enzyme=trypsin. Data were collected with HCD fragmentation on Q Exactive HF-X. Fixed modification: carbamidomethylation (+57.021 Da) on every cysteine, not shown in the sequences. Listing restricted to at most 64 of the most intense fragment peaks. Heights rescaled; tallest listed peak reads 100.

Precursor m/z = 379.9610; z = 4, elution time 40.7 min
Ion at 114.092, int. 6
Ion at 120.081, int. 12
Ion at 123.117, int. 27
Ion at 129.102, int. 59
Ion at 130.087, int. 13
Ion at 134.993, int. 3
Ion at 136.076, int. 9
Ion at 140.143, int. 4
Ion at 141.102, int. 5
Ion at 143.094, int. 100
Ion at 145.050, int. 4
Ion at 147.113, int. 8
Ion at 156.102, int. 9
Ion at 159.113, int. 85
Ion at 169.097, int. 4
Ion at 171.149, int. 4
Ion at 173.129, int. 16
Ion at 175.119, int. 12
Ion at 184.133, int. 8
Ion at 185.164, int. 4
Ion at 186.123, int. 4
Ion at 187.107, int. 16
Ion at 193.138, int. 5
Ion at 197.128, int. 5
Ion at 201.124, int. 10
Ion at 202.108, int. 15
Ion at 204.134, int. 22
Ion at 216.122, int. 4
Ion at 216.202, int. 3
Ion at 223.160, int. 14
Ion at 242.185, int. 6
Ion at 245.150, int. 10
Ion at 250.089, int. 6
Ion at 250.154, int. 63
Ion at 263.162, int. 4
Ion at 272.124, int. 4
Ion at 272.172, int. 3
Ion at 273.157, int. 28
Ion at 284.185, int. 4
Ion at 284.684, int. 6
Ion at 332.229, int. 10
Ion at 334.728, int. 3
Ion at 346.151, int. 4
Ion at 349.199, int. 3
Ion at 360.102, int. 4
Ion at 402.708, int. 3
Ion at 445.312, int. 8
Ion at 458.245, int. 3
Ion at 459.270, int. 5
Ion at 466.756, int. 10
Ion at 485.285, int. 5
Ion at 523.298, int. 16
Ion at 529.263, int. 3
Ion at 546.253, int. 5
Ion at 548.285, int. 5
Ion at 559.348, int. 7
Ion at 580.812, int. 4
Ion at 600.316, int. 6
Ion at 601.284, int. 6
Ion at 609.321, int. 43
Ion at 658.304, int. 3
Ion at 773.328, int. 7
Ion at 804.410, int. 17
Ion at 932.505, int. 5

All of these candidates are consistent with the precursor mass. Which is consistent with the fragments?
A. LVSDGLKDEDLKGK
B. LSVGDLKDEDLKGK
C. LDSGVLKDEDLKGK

Option B: LSVGDLKDEDLKGK.

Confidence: very high
Peak annotations: 129.102 = y1-H2O, 130.087 = y1-NH3, 147.113 = y1, 173.129 = a2, 186.123 = y2-H2O, 187.107 = y2-NH3, 201.124 = b2, 204.134 = y2, 223.160 = y4^2, 272.124 = int VGD, 332.229 = y3, 349.199 = y9^3, 360.102 = int DED, 402.708 = y7^2, 445.312 = y4, 458.245 = y8-NH3^2, 466.756 = y8^2, 523.298 = y9^2, 580.812 = y10^2, 600.316 = y11-H2O^2, 609.321 = y11^2, 804.410 = y7, 932.505 = y8